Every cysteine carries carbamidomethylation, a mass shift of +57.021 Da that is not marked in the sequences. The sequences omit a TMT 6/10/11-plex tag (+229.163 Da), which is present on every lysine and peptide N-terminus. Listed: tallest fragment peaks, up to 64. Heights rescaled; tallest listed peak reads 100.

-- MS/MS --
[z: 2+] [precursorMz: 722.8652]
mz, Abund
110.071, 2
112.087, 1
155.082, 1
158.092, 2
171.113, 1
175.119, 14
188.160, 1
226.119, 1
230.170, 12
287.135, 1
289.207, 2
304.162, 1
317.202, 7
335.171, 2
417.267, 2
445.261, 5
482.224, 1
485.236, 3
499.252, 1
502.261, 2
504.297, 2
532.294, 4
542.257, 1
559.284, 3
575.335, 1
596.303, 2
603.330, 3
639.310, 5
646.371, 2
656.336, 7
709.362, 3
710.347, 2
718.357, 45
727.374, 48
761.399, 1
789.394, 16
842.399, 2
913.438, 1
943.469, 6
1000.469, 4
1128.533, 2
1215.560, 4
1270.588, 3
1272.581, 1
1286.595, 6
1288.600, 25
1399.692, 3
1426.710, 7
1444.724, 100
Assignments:
112.087 R-NH3 immonium
155.082 internal PG
158.092 y1-NH3
175.119 y1
226.119 internal APG
230.170 whole tag
287.135 y2-NH3
289.207 a1
304.162 y2
317.202 b1
417.267 a2
445.261 b2
482.224 internal PGPTE
485.236 y4-NH3
502.261 y4
504.297 a3
532.294 b3
542.257 y5-NH3
559.284 y5
575.335 a4
603.330 b4
639.310 y6-NH3
656.336 y6
709.362 y7-H2O
710.347 y7-NH3
718.357 b5
727.374 y7
761.399 a6
789.394 b6
842.399 y8
913.438 y9
943.469 b8
1000.469 y10
1128.533 y11
1444.724 parent
Assignment: SQSADAPGPTER (confident, 99%)
Modifications: only the fixed ones; Theoretical neutral mass: 1443.7157 Da; Precursor mass error: +0.1 ppm; Intensity explained: 84%; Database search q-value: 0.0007; Source protein: Homer protein homolog 3 (HOMER3, Q9NSC5); Protein positions: 157-168; Observed mass: 1443.716 Da; Stretches of unproven order: P9-T10

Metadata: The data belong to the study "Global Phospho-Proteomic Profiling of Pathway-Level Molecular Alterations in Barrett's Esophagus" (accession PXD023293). Sample: Homo sapiens. Conditions of this sample: material: esophageal biopsy; multiplexed: Barrett's esophagus, paired adjacent normal and non-Barrett's control biopsies. Cleavage enzyme: trypsin. Instrument: Q Exactive HF-X. Fragments with a clear isotope pattern were recalculated as singly charged ions.